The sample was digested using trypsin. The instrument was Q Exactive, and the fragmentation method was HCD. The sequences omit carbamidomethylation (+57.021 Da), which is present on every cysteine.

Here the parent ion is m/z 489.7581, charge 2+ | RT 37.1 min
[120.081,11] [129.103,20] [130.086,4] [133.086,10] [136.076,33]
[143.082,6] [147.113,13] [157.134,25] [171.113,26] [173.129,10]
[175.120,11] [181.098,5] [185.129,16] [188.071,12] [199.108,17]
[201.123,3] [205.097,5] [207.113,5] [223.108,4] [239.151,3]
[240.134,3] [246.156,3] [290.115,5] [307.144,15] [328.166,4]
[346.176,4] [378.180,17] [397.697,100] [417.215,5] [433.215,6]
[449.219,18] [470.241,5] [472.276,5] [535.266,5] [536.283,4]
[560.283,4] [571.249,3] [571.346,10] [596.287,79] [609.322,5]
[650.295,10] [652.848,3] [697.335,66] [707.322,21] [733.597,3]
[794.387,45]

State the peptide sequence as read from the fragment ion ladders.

The precursor is at m/z 489.7581, its charge is 2+, and its neutral mass is 977.502 Da.

y series, C-terminal end first, starting from the mass of water plus a proton (19.018):
y1 147.113: +128.095 = K
y2 307.144: +160.031 = C(+57.02)
y3 378.180: +71.036 = A
y4 449.219: +71.039 = A
y5 596.287: +147.068 = F
y6 697.335: +101.048 = T
y7 794.387: +97.052 = P
Remaining mass between the last y ion and MH+: 184.12 = possibly A + L/I (order not shown)

Sequence with mass gaps: {184.12}PTFAACK.

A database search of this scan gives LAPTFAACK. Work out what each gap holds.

Gap 184.12 -> LA (184.121)
Calculated mass 977.500 Da; observed 977.502 Da.

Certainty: secure, 99%
Assigned peaks:
| m/z | ion |
|---|---|
| 120.081 | immonium F |
| 129.103 | y1-18 |
| 130.086 | y1-17 |
| 143.082 | AA internal |
| 147.113 | y1 |
| 157.134 | a2 |
| 171.113 | PT-28 internal |
| 181.098 | PT-18 internal |
| 185.129 | b2 |
| 199.108 | PT internal |
| 290.115 | y2-17 |
| 307.144 | y2 |
| 328.166 | PTF-18 internal |
| 346.176 | PTF internal |
| 378.180 | y3 |
| 397.697 | y7^2 |
| 417.215 | APTF internal |
| 433.215 | y8^2 |
| 449.219 | y4 |
| 596.287 | y5 |
| 697.335 | y6 |
| 794.387 | y7 |